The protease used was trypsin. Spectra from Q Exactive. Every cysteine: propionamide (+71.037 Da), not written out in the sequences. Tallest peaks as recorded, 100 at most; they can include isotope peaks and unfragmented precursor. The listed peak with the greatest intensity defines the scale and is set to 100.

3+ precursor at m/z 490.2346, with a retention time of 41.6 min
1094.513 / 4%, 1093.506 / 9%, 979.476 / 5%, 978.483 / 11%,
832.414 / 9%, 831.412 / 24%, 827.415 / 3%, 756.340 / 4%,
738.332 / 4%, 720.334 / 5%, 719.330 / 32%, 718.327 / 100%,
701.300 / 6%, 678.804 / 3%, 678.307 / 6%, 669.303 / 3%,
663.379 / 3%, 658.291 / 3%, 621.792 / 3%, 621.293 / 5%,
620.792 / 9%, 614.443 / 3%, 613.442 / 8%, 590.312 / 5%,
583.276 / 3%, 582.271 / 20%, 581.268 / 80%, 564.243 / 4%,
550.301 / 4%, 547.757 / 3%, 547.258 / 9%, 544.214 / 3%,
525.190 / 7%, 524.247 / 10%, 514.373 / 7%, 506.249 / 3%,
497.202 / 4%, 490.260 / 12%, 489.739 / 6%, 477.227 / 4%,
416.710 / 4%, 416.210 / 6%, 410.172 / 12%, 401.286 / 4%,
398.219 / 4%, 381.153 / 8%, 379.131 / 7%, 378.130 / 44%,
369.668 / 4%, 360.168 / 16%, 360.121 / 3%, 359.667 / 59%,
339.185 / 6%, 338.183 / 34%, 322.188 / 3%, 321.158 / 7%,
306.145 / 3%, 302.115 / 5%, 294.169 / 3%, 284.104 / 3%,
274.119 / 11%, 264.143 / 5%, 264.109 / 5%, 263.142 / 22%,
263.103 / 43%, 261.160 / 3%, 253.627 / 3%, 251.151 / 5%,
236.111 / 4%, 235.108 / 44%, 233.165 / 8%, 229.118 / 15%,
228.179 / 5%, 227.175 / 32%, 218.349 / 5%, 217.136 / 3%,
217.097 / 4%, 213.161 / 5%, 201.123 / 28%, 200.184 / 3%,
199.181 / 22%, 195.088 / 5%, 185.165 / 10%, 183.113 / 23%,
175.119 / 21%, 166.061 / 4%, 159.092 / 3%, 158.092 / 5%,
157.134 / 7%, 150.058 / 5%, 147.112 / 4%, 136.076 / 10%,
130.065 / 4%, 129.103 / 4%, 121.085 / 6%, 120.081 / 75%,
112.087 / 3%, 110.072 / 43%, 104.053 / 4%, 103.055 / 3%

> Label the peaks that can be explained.
175.119 -> y1, 338.183 -> y2, 524.247 -> y4, 581.268 -> y5, 718.327 -> y6, 359.667 -> y6(2+), 831.412 -> y7, 416.210 -> y7(2+), 978.483 -> y8, 1093.506 -> y9, 547.258 -> y9(2+), 620.792 -> y10(2+), 678.307 -> y11(2+), 229.118 -> b2, 158.092 -> y1-NH3, 321.158 -> y2-NH3, 564.243 -> y5-NH3, 701.300 -> y6-NH3, 669.303 -> y11-H2O(2+), 201.123 -> a2, 195.088 -> HG internal, 233.165 -> FI-CO internal, 235.108 -> DF-CO internal, 251.151 -> IH internal, 261.160 -> FI internal, 263.103 -> DF internal, 378.130 -> DFD internal, 381.153 -> HGGE internal, 398.219 -> FIH internal, 410.172 -> FDF internal, 110.072 -> immonium H, 112.087 -> immonium R-NH3, 120.081 -> immonium F, 136.076 -> immonium Y, 121.085 -> immonium F+i, 236.111 -> DF-CO internal+i, 339.185 -> y2+i, 360.168 -> y6(2+)+i, 379.131 -> DFD internal+i, 416.710 -> y7(2+)+i, 547.757 -> y9(2+)+i, 582.271 -> y5+i, 583.276 -> y5+2i, 621.293 -> y10(2+)+i, 621.792 -> y10(2+)+2i, 678.804 -> y11(2+)+i, 719.330 -> y6+i, 720.334 -> y6+2i, 832.414 -> y7+i, 1094.513 -> y9+i

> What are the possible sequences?
LDFDFIHGGEYR
Assignment confidence: high
Also possible: none in contention

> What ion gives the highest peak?
The ion at m/z 718.327 is y6, corresponding to the last 6 residues (HGGEYR), charge 1+.